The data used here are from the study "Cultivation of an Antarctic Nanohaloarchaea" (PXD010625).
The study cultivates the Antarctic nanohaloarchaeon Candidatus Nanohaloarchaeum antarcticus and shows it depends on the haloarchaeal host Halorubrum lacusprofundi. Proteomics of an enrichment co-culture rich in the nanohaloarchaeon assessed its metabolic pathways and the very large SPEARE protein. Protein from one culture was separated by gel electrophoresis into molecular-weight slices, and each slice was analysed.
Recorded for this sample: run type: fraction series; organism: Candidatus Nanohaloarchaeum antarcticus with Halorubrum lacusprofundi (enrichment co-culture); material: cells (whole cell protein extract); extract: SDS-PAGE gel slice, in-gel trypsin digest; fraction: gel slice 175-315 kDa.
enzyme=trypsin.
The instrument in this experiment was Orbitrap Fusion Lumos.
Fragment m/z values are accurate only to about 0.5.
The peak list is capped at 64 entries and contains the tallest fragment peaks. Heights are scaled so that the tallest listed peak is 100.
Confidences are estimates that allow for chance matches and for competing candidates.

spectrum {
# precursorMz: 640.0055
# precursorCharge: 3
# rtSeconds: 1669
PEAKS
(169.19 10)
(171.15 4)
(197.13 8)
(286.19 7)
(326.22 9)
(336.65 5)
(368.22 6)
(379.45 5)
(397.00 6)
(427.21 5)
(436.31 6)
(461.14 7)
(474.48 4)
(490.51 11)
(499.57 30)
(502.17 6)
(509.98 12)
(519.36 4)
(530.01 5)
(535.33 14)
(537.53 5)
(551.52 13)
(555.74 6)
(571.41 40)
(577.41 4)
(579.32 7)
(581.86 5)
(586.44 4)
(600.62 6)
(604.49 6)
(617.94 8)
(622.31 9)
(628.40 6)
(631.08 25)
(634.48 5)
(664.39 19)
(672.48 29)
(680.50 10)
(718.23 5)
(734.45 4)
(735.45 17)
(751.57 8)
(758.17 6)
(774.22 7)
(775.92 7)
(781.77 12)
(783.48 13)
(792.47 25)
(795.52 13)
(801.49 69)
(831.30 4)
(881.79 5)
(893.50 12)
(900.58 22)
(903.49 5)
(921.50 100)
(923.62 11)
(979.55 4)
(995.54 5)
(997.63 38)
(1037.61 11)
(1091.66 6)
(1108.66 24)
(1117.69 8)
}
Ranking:
#1 (cam)-LAHGVEAGEPVETPTVVR (prob. 0.45)
#2 LAH(cam)GVEAGEPVETPTVVR (prob. 0.40)
#3 something unlisted (prob. 0.15)
Same sequence; the site is what is uncertain.
Annotated peaks for the leading candidate: 171.15 is b1, 286.19 is y5(2+), 368.22 is b7(2+), 436.31 is b4, 474.48 is y4, 490.51 is y9-18(2+), 499.57 is y9(2+), 509.98 is b10(2+), 535.33 is b5, 571.41 is y5, 664.39 is b6, 672.48 is y6, 735.45 is b7, 783.48 is y7-18, 792.47 is b8, 801.49 is y7, 900.58 is y8, 903.49 is b9-18, 921.50 is b9, 997.63 is y9, 1108.66 is y10-18, 1117.69 is b11